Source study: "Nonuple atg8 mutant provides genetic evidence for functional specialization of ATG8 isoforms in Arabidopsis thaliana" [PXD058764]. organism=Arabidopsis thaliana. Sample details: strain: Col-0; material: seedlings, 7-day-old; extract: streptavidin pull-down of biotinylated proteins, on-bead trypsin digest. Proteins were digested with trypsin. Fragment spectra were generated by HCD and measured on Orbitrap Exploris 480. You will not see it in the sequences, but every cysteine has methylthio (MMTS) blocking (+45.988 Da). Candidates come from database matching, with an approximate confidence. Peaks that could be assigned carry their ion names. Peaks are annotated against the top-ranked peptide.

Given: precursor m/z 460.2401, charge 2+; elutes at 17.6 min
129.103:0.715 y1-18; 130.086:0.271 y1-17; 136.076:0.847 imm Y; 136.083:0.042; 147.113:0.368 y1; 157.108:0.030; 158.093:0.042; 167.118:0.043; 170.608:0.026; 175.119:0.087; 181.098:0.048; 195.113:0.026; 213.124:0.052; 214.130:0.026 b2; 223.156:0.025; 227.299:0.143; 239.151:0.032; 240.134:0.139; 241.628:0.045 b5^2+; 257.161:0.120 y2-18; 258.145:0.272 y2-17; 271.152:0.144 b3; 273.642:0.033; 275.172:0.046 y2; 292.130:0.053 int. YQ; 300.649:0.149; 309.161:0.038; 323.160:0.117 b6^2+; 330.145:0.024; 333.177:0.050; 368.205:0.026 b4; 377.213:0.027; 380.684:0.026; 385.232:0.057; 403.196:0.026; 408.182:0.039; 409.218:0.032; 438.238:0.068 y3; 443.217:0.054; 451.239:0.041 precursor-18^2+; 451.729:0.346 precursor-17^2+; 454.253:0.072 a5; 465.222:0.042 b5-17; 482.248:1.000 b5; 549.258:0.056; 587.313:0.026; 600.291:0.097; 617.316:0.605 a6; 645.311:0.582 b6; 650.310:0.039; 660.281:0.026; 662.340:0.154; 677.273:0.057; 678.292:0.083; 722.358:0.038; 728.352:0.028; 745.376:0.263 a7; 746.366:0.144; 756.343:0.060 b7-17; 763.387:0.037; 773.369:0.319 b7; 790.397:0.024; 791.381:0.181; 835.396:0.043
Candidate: RGGPNYQK
Match probability: 99%
Mods: none
Elemental formula: C39H62N14O12
Precursor mass error: -1.6 ppm
Intensity explained: 73%
Backbone bonds with an ion: 6 of 7
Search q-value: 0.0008